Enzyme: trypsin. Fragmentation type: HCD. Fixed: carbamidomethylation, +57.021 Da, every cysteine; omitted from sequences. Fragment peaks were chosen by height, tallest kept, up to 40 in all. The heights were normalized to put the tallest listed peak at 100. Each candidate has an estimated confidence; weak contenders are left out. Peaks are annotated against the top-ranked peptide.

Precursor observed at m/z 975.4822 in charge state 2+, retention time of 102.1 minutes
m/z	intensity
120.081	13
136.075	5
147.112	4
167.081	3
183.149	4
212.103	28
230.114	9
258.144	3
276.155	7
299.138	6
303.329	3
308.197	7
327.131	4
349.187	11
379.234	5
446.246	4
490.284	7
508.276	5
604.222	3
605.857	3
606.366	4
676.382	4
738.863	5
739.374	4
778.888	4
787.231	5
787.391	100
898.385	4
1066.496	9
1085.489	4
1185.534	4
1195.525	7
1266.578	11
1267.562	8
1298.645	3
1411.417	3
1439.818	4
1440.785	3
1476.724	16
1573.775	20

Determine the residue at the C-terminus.
K = lysine.

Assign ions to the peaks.
y1 at 147.112, y2 at 276.155, y4 at 490.284, y6 at 676.382, y10 at 1066.496, y12 at 1266.578, y14 at 1476.724, y14²⁺ at 738.863, y15 at 1573.775, y15²⁺ at 787.391, b3 at 230.114, y2-H2O at 258.144, y15-NH3²⁺ at 778.888, b3-H2O at 212.103, int PPI at 308.197, int PPIA at 379.234, int PPIAE at 508.276, imm(F) at 120.081

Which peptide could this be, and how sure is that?
ASAFPPIAEGSMDSVTIEK
P(correct): 0.99

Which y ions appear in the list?
y1, y2, y4, y6, y10, y12, y14 and y15.